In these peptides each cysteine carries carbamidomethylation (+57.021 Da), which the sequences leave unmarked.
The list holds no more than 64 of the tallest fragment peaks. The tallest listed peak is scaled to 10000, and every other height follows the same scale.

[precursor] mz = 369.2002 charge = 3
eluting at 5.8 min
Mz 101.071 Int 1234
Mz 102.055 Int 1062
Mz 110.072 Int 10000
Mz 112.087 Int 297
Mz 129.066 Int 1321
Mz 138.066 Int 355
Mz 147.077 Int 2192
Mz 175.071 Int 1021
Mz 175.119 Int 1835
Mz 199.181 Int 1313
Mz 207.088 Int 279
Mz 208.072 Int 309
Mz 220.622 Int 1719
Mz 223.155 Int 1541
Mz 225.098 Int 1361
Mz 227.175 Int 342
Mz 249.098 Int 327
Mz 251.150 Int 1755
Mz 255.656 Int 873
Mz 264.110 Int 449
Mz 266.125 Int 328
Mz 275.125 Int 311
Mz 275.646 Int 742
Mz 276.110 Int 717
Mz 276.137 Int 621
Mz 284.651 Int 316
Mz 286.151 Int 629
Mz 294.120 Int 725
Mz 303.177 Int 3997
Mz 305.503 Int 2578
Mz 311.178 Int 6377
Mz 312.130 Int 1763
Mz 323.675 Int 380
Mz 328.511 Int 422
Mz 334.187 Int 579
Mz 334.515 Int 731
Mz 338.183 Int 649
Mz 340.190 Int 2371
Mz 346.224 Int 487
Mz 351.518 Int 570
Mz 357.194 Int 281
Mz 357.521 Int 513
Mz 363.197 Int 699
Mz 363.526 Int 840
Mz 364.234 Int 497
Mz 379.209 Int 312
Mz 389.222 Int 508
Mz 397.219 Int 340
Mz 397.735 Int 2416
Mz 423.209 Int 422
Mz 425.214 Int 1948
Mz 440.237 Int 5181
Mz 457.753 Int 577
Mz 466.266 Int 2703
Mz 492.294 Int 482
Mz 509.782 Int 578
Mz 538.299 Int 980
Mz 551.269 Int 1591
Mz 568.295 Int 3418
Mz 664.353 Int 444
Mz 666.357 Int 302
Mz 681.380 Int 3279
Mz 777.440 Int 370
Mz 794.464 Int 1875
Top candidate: SSHLLQHQR - tentative, 50%; SSHLIQHQR - tentative, 50%
These differ only by I and L, which have the same mass.
Neutral mass: 1104.579 Da
Identified fragments (top candidate): 101.07 = immonium Q | 110.07 = immonium H | 112.09 = immonium R-NH3 | 147.08 = a2 | 175.07 = b2 | 175.12 = y1 | 199.18 = internal LL-CO | 207.09 = internal SH-H2O | 220.62 = y3 2+ | 223.16 = internal HL-CO | 225.10 = internal SH | 227.18 = internal LL | 251.15 = internal HL | 266.13 = internal QH | 276.14 = y4-NH3 2+ | 284.65 = y4 2+ | 286.15 = y2-NH3 | 294.12 = b3-H2O | 303.18 = y2 | 311.18 = y7 3+ | 312.13 = b3 | 338.18 = internal SHL | 340.19 = y8 3+ | 363.20 = precursor-H2O 3+ | 363.53 = precursor-NH3 3+ | 364.23 = internal HLL | 379.21 = internal LQH | 389.22 = y6-NH3 2+ | 397.22 = a4 | 397.74 = y6 2+ | 423.21 = y3-NH3 | 425.21 = b4 | 440.24 = y3 | 457.75 = y7-NH3 2+ | 466.27 = y7 2+ | 492.29 = internal HLLQ | 509.78 = y8 2+ | 538.30 = b5 | 551.27 = y4-NH3 | 568.30 = y4 | 664.35 = y5-NH3 | 666.36 = b6 | 681.38 = y5 | 777.44 = y6-NH3 | 794.46 = y6

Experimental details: In terms of species, the sample is from Homo sapiens. Conditions of this sample: strain: U2OS; material: cells; method: Q Exactive HF; fraction: F5. The digest was prepared with trypsin. For these spectra the fragmentation method was HCD.